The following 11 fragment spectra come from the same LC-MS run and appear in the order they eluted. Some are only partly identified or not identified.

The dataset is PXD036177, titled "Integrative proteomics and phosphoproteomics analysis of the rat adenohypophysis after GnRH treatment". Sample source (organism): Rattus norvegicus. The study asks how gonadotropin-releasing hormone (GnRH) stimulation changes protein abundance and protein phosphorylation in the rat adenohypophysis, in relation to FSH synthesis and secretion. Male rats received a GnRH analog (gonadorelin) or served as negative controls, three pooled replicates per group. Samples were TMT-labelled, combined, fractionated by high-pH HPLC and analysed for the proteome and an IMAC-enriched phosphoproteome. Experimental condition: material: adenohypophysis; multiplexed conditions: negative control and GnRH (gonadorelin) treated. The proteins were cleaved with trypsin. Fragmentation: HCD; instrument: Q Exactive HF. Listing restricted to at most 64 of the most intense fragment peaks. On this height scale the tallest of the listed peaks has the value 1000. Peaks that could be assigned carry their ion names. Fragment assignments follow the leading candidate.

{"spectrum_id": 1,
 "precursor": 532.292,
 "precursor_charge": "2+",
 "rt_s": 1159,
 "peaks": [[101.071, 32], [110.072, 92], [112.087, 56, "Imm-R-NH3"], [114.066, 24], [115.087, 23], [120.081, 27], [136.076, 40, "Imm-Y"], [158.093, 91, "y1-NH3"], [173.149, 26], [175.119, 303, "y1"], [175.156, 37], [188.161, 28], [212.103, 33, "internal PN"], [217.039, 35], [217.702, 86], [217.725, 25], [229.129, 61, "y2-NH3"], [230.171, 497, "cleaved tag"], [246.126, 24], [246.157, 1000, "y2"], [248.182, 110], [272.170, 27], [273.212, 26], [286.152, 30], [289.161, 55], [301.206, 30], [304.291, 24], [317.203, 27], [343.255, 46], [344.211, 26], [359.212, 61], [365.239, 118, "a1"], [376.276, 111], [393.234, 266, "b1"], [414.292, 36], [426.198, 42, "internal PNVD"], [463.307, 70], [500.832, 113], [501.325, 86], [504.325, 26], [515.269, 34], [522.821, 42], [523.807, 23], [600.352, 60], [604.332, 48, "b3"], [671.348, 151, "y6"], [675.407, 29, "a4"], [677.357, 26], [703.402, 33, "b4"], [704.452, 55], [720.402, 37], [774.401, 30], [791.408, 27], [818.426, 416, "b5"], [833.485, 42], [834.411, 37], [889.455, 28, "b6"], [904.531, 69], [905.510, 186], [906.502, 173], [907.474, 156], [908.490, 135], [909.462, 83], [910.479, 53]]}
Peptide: (tmt)-YPNVDAR
Est. probability: 90%
Backbone bonds with an ion: 5 of 6 | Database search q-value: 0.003 | From protein: Ceramide glucosyltransferase (Ugcg, Q9R0E0) | Location: 105-111 | Order taken from the database: P2-N3

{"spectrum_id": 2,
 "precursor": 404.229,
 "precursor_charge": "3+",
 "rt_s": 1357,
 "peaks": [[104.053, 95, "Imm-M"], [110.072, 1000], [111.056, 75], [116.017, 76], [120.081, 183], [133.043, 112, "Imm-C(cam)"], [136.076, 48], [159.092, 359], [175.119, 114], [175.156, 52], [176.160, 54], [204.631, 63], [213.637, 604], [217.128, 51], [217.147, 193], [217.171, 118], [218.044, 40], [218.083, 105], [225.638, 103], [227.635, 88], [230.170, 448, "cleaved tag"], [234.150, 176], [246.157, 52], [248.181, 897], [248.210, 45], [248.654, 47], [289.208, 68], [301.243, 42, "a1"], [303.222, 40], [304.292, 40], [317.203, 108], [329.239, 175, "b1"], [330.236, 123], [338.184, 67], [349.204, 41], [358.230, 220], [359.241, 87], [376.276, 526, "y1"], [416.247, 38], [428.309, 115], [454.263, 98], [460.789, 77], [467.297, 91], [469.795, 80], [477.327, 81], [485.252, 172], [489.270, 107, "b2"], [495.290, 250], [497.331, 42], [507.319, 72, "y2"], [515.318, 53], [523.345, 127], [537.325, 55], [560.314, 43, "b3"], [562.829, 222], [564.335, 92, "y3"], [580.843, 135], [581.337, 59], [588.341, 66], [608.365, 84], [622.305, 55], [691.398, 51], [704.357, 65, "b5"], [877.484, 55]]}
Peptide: (tmt)-VC(cam)ASGMK(tmt)
Est. probability: 90%
Backbone bonds with an ion: 6 of 6 | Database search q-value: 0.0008 | From protein: Acetyl-CoA acetyltransferase, mitochondrial (Acat1, P17764) | Location: 122-128 | Order taken from the database: none

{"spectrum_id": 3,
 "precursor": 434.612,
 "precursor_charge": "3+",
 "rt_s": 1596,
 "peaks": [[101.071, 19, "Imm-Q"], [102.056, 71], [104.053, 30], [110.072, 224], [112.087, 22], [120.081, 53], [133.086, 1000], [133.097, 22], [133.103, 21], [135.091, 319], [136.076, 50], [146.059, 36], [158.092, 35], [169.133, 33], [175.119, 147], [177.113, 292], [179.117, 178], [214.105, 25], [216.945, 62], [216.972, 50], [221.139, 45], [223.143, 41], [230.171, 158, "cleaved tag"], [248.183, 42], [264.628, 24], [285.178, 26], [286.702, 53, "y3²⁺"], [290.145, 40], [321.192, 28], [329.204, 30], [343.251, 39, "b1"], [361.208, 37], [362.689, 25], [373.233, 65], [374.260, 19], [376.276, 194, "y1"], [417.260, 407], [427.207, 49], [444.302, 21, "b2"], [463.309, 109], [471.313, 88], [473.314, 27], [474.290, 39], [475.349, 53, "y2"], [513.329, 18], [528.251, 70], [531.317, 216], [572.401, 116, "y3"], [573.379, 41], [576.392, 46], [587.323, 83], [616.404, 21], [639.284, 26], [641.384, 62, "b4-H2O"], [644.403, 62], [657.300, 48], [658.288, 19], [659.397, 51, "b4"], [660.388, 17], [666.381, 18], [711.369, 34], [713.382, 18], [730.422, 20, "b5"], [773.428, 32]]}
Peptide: (tmt)-ITQSAPVK(tmt)
Est. probability: 90%
Backbone bonds with an ion: 6 of 7 | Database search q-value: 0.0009 | Order taken from the database: Q3-S4

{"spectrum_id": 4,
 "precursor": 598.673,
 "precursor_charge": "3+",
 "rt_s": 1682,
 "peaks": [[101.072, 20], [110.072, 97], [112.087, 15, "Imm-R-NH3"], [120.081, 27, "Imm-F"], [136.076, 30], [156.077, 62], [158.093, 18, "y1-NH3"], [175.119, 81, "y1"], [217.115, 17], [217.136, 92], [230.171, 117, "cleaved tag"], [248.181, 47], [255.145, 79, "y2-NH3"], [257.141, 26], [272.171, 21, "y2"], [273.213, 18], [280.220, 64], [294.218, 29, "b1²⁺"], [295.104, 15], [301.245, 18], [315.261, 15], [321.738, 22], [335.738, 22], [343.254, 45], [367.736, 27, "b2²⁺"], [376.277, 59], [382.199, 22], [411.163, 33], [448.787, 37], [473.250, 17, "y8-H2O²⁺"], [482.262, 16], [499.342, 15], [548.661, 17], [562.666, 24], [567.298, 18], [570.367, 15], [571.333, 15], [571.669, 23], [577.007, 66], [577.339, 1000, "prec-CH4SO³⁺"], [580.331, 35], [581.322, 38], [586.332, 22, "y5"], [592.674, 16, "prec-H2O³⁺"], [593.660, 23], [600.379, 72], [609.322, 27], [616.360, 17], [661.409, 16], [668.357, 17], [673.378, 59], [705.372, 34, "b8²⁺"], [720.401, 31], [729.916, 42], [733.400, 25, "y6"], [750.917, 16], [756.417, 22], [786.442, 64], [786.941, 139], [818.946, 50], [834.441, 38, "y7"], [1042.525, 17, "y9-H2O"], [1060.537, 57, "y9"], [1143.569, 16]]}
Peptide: (tmt)-K(tmt)M(ox)PETFSNLPR
Est. probability: 99%
Backbone bonds with an ion: 8 of 10 | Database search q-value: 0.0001 | From protein: NEDD4 family-interacting protein 1 (Ndfip1, Q5U2S1) | Location: 204-214 | Order taken from the database: P3-E4, S7-N8

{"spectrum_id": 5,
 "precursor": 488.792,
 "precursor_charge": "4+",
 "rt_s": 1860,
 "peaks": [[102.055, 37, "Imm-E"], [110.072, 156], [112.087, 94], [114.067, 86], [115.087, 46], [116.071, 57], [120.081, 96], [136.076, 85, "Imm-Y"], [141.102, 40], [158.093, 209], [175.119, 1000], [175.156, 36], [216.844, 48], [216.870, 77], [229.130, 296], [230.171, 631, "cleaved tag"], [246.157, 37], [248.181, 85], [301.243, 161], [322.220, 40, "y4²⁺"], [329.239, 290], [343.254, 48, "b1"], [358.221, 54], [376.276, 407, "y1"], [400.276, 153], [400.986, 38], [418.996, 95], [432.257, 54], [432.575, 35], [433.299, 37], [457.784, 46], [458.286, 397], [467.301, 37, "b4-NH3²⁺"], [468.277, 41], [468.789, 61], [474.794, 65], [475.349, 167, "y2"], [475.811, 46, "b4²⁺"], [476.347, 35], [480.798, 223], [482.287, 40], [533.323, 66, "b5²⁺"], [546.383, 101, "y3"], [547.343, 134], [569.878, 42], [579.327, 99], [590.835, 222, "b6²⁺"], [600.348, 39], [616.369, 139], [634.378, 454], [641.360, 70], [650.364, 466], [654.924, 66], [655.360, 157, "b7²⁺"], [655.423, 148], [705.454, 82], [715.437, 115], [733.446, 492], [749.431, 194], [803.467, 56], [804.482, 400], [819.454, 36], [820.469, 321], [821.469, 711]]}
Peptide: (tmt)-LYSK(tmt)DDEPAVK(tmt)
Est. probability: 90%
Backbone bonds with an ion: 8 of 10 | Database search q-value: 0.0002 | Order taken from the database: Y2-K4

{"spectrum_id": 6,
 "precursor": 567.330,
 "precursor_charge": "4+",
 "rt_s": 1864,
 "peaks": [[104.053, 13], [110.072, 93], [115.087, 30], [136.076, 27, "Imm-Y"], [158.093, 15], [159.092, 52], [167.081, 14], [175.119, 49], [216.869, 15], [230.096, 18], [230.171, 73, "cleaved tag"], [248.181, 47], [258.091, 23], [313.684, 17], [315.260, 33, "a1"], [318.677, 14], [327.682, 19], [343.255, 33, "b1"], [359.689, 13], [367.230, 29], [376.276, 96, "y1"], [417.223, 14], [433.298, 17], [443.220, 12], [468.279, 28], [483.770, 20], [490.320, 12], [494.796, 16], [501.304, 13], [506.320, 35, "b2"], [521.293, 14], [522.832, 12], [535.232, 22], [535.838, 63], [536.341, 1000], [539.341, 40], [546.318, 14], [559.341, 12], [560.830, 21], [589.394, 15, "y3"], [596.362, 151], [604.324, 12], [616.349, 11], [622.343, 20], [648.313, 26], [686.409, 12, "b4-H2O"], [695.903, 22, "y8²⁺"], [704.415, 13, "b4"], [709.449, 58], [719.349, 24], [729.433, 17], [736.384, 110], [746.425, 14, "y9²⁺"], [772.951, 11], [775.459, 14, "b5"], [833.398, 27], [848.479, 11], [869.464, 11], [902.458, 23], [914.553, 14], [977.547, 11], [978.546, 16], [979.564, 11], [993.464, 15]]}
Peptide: (tmt)-IYPTATGEK(tmt)EENVK(tmt)
Est. probability: 90%
Backbone bonds with an ion: 7 of 13 | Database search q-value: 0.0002 | Order taken from the database: P3-T4, G7-E11, N12-V13

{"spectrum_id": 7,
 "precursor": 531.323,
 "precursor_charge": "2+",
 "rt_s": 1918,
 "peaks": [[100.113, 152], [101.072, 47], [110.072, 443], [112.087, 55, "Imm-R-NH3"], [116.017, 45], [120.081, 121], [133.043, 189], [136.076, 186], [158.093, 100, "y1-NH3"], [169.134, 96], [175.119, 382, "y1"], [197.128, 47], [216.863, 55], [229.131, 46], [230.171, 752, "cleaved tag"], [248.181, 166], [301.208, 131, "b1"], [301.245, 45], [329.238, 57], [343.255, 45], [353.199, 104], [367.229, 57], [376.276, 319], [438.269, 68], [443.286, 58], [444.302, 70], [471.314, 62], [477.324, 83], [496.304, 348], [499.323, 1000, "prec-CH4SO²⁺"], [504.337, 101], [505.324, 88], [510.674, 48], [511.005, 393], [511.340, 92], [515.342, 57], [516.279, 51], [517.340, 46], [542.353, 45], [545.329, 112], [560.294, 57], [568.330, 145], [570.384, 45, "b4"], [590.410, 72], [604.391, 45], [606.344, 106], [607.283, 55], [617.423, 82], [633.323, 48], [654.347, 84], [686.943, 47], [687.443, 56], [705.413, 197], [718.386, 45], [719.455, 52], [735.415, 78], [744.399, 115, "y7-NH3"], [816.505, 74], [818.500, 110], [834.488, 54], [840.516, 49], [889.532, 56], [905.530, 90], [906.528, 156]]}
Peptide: (tmt)-AVGLLGM(ox)R
Est. probability: 70%

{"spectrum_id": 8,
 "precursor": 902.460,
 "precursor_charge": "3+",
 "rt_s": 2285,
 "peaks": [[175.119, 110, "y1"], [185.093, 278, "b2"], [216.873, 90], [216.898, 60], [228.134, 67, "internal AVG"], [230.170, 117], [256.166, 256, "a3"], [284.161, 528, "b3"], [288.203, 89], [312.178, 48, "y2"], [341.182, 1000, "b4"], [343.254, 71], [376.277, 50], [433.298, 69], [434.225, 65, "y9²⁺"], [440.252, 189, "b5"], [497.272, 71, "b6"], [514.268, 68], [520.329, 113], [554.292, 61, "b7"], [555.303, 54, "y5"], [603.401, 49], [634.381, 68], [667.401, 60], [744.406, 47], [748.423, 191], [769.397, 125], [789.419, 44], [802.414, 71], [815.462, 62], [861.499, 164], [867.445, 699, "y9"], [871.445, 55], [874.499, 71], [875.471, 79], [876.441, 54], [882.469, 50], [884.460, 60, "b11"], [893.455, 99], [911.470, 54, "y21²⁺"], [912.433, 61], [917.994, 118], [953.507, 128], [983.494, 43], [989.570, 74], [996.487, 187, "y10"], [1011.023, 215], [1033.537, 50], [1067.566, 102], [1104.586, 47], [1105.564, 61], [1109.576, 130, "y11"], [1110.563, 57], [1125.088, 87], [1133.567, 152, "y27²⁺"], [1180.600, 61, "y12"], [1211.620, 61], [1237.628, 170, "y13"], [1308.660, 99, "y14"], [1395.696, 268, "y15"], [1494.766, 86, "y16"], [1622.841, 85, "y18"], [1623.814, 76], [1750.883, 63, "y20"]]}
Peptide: (ac)-AAVGVGGSTAAAGAGAVSAGALEPGSATAAHR
Est. probability: 99%
Backbone bonds with an ion: 20 of 31 | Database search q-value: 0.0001 | Order taken from the database: A1-A2, S8-A11, G13-A14, G15-A16, P24-A27, T28-A30

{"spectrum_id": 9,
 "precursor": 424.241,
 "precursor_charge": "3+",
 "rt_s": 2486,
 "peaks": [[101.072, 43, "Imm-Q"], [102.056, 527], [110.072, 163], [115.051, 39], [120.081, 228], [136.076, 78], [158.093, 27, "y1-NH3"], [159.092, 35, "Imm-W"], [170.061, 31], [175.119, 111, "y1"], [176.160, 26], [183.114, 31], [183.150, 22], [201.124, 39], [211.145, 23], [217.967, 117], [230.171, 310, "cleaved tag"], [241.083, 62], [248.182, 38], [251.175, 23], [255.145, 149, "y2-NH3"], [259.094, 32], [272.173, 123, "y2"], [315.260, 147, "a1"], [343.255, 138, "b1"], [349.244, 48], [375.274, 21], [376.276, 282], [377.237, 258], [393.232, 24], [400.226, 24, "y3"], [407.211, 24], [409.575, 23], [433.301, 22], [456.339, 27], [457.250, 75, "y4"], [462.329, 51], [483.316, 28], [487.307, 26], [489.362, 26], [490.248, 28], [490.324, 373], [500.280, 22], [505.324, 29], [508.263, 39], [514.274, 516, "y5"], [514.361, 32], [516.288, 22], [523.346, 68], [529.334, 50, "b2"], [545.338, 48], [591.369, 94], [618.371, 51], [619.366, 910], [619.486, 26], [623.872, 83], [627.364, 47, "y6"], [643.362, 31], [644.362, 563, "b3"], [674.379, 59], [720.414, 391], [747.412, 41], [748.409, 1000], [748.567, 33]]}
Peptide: (tmt)-IWDIGGQPR
Est. probability: 50%
Other possibilities: (tmt)-LWDIGGQPR, probability 50%
I/L variants: identical fragment masses.

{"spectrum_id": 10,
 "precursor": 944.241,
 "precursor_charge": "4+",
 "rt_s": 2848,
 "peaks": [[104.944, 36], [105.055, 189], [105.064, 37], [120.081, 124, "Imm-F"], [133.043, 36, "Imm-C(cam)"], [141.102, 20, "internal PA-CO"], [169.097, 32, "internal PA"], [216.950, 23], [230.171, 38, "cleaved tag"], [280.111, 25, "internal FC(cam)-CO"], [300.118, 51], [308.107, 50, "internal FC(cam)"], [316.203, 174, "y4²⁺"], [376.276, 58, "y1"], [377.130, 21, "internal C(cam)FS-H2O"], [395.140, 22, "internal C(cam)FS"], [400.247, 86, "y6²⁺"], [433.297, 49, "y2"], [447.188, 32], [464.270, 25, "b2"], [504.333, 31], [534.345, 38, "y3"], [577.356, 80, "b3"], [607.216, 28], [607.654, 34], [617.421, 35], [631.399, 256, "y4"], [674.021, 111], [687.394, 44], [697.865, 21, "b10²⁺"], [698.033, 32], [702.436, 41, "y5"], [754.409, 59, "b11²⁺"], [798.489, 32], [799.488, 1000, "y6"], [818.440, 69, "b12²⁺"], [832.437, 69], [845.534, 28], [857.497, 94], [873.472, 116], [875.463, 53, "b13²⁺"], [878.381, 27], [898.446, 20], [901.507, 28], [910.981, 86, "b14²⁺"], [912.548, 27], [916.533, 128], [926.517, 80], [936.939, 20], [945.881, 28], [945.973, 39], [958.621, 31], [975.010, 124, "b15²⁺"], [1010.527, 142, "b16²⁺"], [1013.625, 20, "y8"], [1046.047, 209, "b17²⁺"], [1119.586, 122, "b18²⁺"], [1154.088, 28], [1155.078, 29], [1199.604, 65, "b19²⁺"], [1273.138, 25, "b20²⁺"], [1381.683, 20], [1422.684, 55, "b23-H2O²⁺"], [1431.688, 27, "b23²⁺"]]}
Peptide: (tmt)-AYIPEGQRYSIQNAQAAFC(cam)FSETIPAPTGK(tmt)
Est. probability: 99%
Backbone bonds with an ion: 21 of 29 | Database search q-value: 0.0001 | From protein: Somatotropin (Gh1, P01244) | Location: 60-89 | Order taken from the database: A1-Y2, P4-S10, S21-E22

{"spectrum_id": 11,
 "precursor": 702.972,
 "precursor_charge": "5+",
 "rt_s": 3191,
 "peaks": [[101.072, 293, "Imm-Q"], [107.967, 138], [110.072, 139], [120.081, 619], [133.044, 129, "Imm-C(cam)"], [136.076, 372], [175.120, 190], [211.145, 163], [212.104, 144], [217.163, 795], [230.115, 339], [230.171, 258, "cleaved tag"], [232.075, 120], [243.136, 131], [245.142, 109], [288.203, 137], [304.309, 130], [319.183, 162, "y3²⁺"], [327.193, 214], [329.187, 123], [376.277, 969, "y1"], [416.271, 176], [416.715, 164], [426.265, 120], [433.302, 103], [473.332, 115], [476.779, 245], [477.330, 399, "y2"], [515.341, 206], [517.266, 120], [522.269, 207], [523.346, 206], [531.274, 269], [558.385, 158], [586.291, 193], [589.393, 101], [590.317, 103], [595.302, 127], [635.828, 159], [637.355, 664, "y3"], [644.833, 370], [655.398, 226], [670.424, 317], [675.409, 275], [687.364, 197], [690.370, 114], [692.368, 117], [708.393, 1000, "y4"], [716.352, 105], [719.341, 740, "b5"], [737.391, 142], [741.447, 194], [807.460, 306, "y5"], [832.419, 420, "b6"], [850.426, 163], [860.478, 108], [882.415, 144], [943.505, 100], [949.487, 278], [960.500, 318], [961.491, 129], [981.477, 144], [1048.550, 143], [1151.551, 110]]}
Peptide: (tmt)-TEDSGLQTQVIAAATQC(cam)ALSTSQLVAC(cam)TK(tmt)
Est. probability: 90%
Backbone bonds with an ion: 7 of 28 | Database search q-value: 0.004 | Order taken from the database: T1-G5, Q7-L24